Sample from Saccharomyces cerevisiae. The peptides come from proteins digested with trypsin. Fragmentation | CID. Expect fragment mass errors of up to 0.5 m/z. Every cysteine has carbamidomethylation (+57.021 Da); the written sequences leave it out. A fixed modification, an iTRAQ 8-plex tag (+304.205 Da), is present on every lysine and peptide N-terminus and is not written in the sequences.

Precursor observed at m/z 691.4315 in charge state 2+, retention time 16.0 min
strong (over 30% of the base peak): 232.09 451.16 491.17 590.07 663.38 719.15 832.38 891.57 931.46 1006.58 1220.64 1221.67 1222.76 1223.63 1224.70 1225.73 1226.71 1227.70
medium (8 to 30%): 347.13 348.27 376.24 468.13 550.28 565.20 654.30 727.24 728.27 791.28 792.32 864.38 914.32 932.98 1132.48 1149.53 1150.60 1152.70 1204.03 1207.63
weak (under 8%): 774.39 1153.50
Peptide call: ADVELVK
Certainty: 0.99
Elemental formula: C48[13C]14H108N14[15N]2O18
Monoisotopic mass: 1380.8438 Da
Explained intensity: 46%
Bonds covered: 6 of 6
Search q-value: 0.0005
Neutral mass: 1380.848 Da
Annotation: y1 451.16 | y2 550.28 | y3 663.38 | y4 792.32 | y5 891.57 | y6 1006.58 | b1 376.24 | b2 491.17 | b3 590.07 | b4 719.15 | b5 832.38 | b6 931.46 | y4-H2O 774.39 | a1 348.27